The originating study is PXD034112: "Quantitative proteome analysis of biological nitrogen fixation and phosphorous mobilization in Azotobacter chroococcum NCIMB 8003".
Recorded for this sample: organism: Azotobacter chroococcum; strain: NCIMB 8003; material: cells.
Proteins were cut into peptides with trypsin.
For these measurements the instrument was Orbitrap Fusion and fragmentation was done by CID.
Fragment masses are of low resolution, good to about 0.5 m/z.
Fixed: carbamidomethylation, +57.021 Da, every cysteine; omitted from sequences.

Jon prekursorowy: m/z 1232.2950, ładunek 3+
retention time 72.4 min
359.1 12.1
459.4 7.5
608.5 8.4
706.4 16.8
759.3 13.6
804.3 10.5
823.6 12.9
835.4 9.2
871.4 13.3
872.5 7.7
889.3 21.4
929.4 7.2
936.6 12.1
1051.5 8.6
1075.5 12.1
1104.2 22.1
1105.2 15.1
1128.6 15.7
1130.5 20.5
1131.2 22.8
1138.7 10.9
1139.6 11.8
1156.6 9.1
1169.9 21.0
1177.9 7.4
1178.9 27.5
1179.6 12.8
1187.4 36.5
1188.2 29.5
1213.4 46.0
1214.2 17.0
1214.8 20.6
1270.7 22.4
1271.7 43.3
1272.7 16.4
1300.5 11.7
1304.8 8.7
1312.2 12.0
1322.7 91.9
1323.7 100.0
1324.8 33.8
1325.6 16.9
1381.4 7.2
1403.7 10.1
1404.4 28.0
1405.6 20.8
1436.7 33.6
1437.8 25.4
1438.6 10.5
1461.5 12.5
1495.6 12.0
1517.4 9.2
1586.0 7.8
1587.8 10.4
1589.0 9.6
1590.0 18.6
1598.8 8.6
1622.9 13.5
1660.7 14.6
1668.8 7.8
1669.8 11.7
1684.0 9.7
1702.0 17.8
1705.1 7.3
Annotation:
mz,ion
359.1,y3
706.4,y6
835.4,y7
936.6,y8
1051.5,y9
1138.7,y10
1436.7,y13
1403.7,y26++
1270.7,b13
1587.8,b16
1130.5,b22++
1187.4,b23++
1495.6,b29++
1668.8,b32++
759.3,b8-NH3
871.4,b9-H2O
929.4,b10-NH3
1177.9,b23-H2O++
1213.4,y22++ or y34+++
1322.7,y12 or b26++
1437.8,y13 M+1
Proposed peptide: GQYVAGSILGKPVPGYLEEDNANPSSDTETFVALR, 90%
Chemical formula: C163H252N42O56; Calculated monoisotopic mass: 3693.8162 Da; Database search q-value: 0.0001; Neutral mass: 3693.863 Da